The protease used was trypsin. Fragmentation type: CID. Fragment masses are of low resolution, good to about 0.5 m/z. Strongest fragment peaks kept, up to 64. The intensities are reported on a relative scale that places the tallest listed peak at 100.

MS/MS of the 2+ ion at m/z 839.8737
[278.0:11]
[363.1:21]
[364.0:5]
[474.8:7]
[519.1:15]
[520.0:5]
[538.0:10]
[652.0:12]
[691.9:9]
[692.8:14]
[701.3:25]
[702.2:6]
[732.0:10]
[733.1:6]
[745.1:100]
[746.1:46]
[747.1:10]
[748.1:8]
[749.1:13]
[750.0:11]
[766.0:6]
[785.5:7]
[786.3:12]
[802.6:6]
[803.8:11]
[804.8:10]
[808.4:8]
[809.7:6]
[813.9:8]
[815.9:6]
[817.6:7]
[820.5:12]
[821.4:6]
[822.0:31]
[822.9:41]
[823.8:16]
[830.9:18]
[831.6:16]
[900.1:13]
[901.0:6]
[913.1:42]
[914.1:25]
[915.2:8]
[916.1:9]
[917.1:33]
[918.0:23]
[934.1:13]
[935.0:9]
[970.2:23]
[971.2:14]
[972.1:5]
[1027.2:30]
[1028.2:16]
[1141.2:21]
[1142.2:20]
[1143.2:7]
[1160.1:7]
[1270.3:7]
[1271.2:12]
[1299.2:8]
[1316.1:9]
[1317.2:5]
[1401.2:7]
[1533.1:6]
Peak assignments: {"b2": 278.0, "y3": 363.1, "y3 M+1": 364.0, "y5": 519.1, "b4": 538.0, "b5": 652.0, "b6-NH3": 691.9, "y14++": 701.3, "y7": 745.1, "y7 M+1": 746.1, "b7-NH3": 749.1, "b7": 766.0, "precursor-H2O++": 830.9, "y9": 913.1, "y9 M+1": 914.1, "b9-H2O": 916.1, "b9-NH3": 917.1, "b9-NH3 M+1": 918.0, "b9": 934.1, "b9 M+1": 935.0, "y10": 970.2, "y10 M+1": 971.2, "y11": 1027.2, "y11 M+1": 1028.2, "y12": 1141.2, "b11": 1160.1, "y13": 1270.3, "b13-NH3": 1299.2, "b13": 1316.1, "b13 M+1": 1317.2}
Suggested sequence: YNMENGGPAPEGVTDK
How sure: very strong, 99%
Molecular formula: C70H107N19O27S; Theoretical neutral mass: 1677.7305 Da; Precursor error: +1.4 ppm